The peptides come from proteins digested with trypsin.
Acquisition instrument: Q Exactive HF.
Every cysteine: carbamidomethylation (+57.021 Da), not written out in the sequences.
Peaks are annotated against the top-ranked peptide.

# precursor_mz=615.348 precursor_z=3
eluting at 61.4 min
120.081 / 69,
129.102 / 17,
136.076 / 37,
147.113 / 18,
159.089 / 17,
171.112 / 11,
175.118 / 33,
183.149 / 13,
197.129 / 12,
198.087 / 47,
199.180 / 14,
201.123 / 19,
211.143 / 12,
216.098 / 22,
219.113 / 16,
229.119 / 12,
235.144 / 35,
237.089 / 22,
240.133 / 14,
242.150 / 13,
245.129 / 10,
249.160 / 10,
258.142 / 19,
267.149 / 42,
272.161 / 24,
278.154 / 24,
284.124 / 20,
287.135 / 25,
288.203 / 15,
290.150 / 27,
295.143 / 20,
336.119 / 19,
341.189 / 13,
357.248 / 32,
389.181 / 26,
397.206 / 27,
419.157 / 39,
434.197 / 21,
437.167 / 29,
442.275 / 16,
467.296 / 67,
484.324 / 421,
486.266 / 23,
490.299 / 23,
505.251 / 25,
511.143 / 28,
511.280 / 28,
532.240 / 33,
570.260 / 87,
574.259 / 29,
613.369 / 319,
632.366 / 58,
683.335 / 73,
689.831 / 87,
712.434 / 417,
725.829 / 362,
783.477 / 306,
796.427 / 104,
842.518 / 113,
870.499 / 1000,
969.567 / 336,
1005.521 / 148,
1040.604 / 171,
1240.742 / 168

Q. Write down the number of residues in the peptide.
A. 19 amino acid residues.

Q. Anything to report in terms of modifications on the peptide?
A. No.

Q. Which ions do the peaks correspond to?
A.
- 120.081: F immonium
- 171.112: int(AV)
- 175.118: y(1)
- 197.129: int(PV)
- 198.087: b(3)-H2O
- 201.123: int(SL)
- 216.098: b(3)
- 219.113: int(AF)
- 229.119: int(VE)
- 240.133: int(AVS-H2O)
- 258.142: int(AVS)
- 272.161: int(SLA)
- 287.135: b(4)
- 288.203: y(2)
- 290.150: int(AAF)
- 397.206: int(AVEP)
- 434.197: b(5)
- 467.296: y(4)-NH3
- 484.324: y(4)
- 613.369: y(5)
- 712.434: y(6)
- 783.477: y(7)
- 870.499: y(8)
- 969.567: y(9)
- 1040.604: y(10)
- 1240.742: y(12)

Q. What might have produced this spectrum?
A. GSAAFAVSLAVSAVEPVLR, probability 99%

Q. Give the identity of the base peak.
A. Peak at m/z 870.499, assigned y(8): the last 8 residues (SAVEPVLR), charge 1+.

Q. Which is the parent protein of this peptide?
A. Alpha-glucan water dikinase phosphohistidine-like domain-containing protein (PPAR00522_LOCUS11336, A0A7S0UXT4, Polytomella parva), residues 112 to 130.

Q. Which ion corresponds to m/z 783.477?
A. The peak at m/z 783.477 comes from y(7), that is, the last 7 residues (AVEPVLR), charge 1+.

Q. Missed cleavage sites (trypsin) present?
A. It has none.